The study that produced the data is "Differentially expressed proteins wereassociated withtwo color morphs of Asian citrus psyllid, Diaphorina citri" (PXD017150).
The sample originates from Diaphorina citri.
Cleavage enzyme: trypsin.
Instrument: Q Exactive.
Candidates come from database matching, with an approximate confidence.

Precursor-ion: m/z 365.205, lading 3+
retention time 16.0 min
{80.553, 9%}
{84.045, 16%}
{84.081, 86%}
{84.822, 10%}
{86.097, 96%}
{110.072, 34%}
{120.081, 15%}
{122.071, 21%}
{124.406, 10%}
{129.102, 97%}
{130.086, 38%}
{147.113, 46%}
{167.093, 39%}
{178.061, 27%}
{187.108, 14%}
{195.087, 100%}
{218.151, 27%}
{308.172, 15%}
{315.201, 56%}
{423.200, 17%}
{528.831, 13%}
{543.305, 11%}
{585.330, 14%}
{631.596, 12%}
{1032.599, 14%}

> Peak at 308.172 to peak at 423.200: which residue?
A residue mass of 115.027, that of aspartate (D), matches the observed gap of 115.028.

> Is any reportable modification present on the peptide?
No reportable modification.

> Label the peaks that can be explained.
ion	m/z
y1 +K	147.113
y2 +A	218.151
y3 +P	315.201
y5 +LD	543.305
b2 +GH	195.087
b3 +L	308.172
b4 +D	423.200
y1-18	129.102
y1-17	130.086
a2	167.093
imm. K-17	84.081
imm. L/I	86.097
imm. H	110.072

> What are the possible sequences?
- GHLDKLDPAK, almost certain, 99%

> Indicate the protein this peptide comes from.
ATP synthase subunit alpha, mitochondrial-like (LOC108253615, A0A3Q0JCM3), residues 487 to 496.

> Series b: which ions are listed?
b2, b3 and b4.

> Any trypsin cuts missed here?
Yes, 1; the enzyme did not cut after K5.